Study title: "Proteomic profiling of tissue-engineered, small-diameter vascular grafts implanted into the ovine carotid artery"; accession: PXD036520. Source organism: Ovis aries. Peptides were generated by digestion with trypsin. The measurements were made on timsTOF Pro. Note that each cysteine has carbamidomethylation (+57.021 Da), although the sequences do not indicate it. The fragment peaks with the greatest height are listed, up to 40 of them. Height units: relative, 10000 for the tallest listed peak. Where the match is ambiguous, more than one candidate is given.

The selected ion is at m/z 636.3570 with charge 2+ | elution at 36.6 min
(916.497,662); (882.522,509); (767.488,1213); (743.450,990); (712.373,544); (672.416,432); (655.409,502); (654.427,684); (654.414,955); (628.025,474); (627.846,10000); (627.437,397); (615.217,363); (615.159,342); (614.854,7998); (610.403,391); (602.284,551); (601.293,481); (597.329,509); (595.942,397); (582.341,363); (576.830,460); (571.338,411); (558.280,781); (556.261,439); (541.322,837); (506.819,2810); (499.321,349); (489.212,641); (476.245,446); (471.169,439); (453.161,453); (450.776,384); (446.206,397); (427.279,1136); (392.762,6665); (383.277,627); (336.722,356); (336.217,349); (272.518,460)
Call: [Carbamyl]-SEIDLLNIRR (prob. 35%)
Peak identities: precursor-NH3(2+) = 627.846; y6(2+) = 392.762; y8(2+) = 506.819; y6-NH3 = 767.488; y3-NH3 = 427.279; y5-NH3 = 654.414; y4-NH3 = 541.322; y7-NH3 = 882.522; b5 = 601.293; y9(2+) = 571.338; y5(2+) = 336.217